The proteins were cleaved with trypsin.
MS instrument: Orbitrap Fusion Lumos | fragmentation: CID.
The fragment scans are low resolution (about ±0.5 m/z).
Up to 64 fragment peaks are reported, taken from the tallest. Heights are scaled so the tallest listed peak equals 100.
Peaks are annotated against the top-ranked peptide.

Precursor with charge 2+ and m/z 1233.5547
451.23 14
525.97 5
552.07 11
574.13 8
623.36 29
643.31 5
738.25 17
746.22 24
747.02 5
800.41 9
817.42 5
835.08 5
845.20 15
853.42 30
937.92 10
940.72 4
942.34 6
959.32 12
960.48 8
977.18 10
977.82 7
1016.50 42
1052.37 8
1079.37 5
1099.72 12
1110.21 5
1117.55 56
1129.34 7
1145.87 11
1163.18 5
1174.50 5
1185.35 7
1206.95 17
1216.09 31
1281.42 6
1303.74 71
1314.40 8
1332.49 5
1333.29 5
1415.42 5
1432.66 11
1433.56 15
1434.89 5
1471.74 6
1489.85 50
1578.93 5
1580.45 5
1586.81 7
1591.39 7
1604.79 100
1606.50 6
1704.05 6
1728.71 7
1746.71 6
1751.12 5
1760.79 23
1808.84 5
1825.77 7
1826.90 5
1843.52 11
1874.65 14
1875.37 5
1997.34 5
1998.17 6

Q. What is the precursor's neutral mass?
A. 2465.095 Da, obtained as 2 × (m/z − 1.00728).

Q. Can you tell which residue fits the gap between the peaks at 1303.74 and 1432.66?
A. Gap: 128.92 | Match: glutamate (E) | Residue mass: 129.04

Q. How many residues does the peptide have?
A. 19 residues long.

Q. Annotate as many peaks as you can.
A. 451.23 = y1, 552.07 = y2, 623.36 = y3, 738.25 = y4, 853.42 = y5, 1016.50 = y6, 1117.55 = y7, 1303.74 = y8, 1432.66 = y9, 1489.85 = y10, 1604.79 = y11, 1760.79 = y13, 1874.65 = y14, 937.92 = y14^2+, 1052.37 = y16^2+, 977.18 = b9, 1728.71 = b15, 1843.52 = b16, 1471.74 = y10-H2O, 1586.81 = y11-H2O, 574.13 = b5-H2O, 746.22 = b7-NH3, 845.20 = b8-NH3, 959.32 = b9-H2O, 1332.49 = b12-NH3, 1433.56 = b13-NH3, 1825.77 = b16-H2O, 1333.29 = b12-NH3 M+1, 1826.90 = b16-H2O M+1

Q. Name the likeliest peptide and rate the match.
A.
1) QYANDNGVDGEWTYDDATK[TMTpro] [0.99]

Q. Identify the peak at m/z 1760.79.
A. m/z 1760.79 is labelled y13, which refers to the last 13 residues (GVDGEWTYDDATK), charge 1+.